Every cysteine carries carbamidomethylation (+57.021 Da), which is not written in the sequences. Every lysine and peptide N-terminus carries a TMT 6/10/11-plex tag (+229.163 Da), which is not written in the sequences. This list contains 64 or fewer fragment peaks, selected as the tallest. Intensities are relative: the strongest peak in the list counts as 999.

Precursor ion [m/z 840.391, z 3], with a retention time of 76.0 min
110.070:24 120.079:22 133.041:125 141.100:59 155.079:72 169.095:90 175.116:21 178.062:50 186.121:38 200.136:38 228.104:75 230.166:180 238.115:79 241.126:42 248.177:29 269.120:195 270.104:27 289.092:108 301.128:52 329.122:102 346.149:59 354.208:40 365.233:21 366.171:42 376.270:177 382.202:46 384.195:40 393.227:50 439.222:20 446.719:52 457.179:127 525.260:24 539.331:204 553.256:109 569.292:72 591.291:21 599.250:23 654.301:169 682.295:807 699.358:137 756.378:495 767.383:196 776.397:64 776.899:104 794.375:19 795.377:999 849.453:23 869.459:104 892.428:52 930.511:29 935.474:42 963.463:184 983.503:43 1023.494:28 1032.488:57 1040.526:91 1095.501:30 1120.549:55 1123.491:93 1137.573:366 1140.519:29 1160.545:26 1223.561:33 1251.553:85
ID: YCEIPACQMPGNLGCYK
How sure: 0.99
Monoisotopic mass: 2518.1883 Da
Share of listed intensity explained: 84%
Cleavages seen: 16 of 16
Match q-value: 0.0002
Protein: Kremen protein 1 (Kremen1, Q99N43)
Location: 108-124
Protein's organism: Mus musculus
Labelled peaks:
110.070 24 ?
120.079 22 ?
133.041 125 imm. C(cam)
141.100 59 internal-PA-28
155.079 72 internal-PG
169.095 90 internal-PA
175.116 21 ?
178.062 50 ?
186.121 38 ?
200.136 38 ?
228.104 75 ?
230.166 180 intact tag
238.115 79 ?
241.126 42 ?
248.177 29 ?
269.120 195 internal-PGN
270.104 27 ?
289.092 108 internal-CQ
301.128 52 ?
329.122 102 internal-PAC
346.149 59 ?
354.208 40 ?
365.233 21 a1
366.171 42 ?
376.270 177 y1
382.202 46 internal-PGNL
384.195 40 ?
393.227 50 b1
439.222 20 internal-PGNLG
446.719 52 ?
457.179 127 internal-PACQ
525.260 24 a2
539.331 204 y2
553.256 109 b2
569.292 72 y8^2+
591.291 21 ?
599.250 23 internal-PGNLGC
654.301 169 a3
682.295 807 b3
699.358 137 y3
756.378 495 y4
767.383 196 a4
776.397 64 ?
776.899 104 ?
794.375 19 ?
795.377 999 b4
849.453 23 ?
869.459 104 y5
892.428 52 b5
930.511 29 ?
935.474 42 a6
963.463 184 b6
983.503 43 y6
1023.494 28 y7-17
1032.488 57 ?
1040.526 91 y7
1095.501 30 a7
1120.549 55 y8-17
1123.491 93 b7
1137.573 366 y8
1140.519 29 ?
1160.545 26 ?
1223.561 33 a8
1251.553 85 b8

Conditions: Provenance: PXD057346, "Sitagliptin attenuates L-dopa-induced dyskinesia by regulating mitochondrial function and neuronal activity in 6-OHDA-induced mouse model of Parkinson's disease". The sample was prepared from Mus musculus. Experimental condition: run type: fraction series; material: striatum; mixed conditions: vehicle + L-dopa and sitagliptin + L-dopa; fraction: fraction 05. Enzyme: trypsin. Fragmentation by HCD; spectra measured on Orbitrap Exploris 240.